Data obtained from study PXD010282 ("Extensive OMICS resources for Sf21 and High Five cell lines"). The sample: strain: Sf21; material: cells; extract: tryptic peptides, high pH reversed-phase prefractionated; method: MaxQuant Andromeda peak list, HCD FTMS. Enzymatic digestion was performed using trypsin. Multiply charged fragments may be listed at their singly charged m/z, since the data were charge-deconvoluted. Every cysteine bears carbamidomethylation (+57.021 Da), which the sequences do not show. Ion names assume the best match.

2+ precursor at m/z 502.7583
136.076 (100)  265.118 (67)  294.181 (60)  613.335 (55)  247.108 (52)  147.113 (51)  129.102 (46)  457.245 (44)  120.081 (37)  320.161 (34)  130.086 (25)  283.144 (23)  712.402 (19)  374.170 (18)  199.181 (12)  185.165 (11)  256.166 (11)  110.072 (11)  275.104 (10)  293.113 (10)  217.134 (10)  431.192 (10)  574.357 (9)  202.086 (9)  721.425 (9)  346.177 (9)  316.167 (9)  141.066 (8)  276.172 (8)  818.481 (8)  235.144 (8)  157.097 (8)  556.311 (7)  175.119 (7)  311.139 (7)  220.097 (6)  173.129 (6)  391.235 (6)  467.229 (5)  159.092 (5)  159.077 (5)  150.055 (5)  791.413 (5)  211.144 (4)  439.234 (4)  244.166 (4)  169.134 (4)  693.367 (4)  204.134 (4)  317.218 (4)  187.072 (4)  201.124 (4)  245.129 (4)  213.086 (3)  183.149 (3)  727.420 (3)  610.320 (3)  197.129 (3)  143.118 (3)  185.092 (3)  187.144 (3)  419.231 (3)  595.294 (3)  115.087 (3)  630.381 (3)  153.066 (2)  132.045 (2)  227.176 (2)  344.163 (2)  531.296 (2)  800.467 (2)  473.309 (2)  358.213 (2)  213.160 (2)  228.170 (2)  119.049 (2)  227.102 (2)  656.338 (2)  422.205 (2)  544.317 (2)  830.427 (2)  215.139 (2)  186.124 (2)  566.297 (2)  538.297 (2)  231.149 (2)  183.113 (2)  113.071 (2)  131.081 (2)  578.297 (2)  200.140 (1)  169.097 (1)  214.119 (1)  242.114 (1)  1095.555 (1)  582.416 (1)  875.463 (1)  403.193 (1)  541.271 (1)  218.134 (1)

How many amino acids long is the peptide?
It contains 8 residues.

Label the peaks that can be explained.
147.113 = y1; 294.181 = y2; 457.245 = y3; 556.311 = y4; 613.335 = y5; 712.402 = y6; 875.463 = y7; 293.113 = b2; 129.102 = y1-H2O; 130.086 = y1-NH3; 276.172 = y2-H2O; 439.234 = y3-H2O; 275.104 = b2-H2O; 374.170 = b3-H2O; 431.192 = b4-H2O; 265.118 = a2; 157.097 = internal-VG; 256.166 = internal-VGV; 283.144 = internal-YF-CO; 311.139 = internal-YF; 320.161 = internal-YVG; 419.231 = internal-YVGV; 467.229 = internal-GVYF; 120.081 = imm. F; 136.076 = imm. Y

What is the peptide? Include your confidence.
EYVGVYFK
P(correct): 99%